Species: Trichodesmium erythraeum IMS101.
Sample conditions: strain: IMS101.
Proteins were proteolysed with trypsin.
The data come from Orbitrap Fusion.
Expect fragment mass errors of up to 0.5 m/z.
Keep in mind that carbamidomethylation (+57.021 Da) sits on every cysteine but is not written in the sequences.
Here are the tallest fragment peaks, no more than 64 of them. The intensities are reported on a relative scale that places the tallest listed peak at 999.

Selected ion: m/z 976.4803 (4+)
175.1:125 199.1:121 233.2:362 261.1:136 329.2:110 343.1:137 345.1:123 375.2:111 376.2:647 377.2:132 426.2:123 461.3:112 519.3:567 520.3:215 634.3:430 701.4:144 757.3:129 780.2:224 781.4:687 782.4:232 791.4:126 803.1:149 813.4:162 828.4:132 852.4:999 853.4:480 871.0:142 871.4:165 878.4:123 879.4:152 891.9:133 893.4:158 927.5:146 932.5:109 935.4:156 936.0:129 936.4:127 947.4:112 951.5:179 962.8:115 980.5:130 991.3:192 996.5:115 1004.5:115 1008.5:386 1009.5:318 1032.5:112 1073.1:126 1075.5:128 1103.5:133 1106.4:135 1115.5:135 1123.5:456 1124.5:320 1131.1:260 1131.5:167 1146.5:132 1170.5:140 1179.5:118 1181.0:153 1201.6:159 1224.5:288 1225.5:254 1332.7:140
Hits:
1. FIDLPGIWQHLTVHQSQIDESSFTDGVAFDGSSIR | 0.99
Modifications: none
Formula: C175H260N46O56
Matched intensity: 56%
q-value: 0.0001
Taxon: Trichodesmium erythraeum
Stretches of unproven order: F1-I2, L4-T12, V13-D19, S21-F23, G31-S32, S33-I34
Marked peaks:
175.1 125 y1+
199.1 121 unknown
233.2 362 a2+
261.1 136 b2+
329.2 110 unknown
343.1 137 unknown
345.1 123 unknown
375.2 111 y3+
376.2 647 b3+
377.2 132 b3+ M+1
426.2 123 unknown
461.3 112 a4+
519.3 567 y5+
520.3 215 y5+ M+1
634.3 430 y6+
701.4 144 unknown
757.3 129 unknown
780.2 224 unknown
781.4 687 y7+
782.4 232 y7+ M+1
791.4 126 unknown
803.1 149 unknown
813.4 162 unknown
828.4 132 y23+++
852.4 999 y8+
853.4 480 y8+ M+1
871.0 142 unknown
871.4 165 unknown
878.4 123 unknown
879.4 152 unknown
891.9 133 unknown
893.4 158 unknown
927.5 146 unknown
932.5 109 unknown
935.4 156 unknown
936.0 129 unknown
936.4 127 unknown
947.4 112 unknown
951.5 179 y9+
962.8 115 unknown
980.5 130 unknown
991.3 192 unknown
996.5 115 unknown
1004.5 115 unknown
1008.5 386 y10+
1009.5 318 unknown
1032.5 112 unknown
1073.1 126 unknown
1075.5 128 unknown
1103.5 133 unknown
1106.4 135 unknown
1115.5 135 b19++
1123.5 456 y11+
1124.5 320 y11+ M+1
1131.1 260 unknown
1131.5 167 unknown
1146.5 132 unknown
1170.5 140 unknown
1179.5 118 b20++
1181.0 153 unknown
1201.6 159 unknown
1224.5 288 y12+
1225.5 254 y12+ M+1
1332.7 140 unknown